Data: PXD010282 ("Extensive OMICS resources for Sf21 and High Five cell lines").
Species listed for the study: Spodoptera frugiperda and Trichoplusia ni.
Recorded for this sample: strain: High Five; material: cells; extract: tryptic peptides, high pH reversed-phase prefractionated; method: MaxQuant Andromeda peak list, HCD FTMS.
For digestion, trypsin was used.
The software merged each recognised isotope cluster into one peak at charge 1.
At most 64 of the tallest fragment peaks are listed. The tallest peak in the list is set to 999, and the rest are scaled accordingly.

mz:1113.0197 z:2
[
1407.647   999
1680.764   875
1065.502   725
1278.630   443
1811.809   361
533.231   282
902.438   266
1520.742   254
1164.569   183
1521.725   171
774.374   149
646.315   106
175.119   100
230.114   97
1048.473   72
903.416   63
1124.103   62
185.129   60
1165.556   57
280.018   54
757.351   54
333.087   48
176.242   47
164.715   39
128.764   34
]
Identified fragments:
y11	1407.647
y13	1680.764
y8	1065.502
y14	1811.809
y4	533.231
y7	902.438
y12	1520.742
y9	1164.569
y6	774.374
y5	646.315
y1	175.119
int(TQ)	230.114
y8-17	1048.473
b2	185.129
y6-17	757.351
Assignment: IATQMC[+57.0215]IENVYQQLNEDR (99%)
Mods: carbamidomethylation on C6
Formula: C92H149N27O33S2
Calculated monoisotopic mass: 2224.0253 Da
Mass error: -0.2 ppm
Explained intensity: 82%
Bonds covered: 12 of 17
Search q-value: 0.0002
Protein: CCR4-NOT transcription complex subunit 1 (LOC113504324, A0A7E5WNX7)
Protein positions: 1917-1934
Taxon: Trichoplusia ni
Measured neutral mass: 2224.025 Da
Residues whose order the peaks leave open: I1-A2, T3-Q4, E8-N9, N15-D17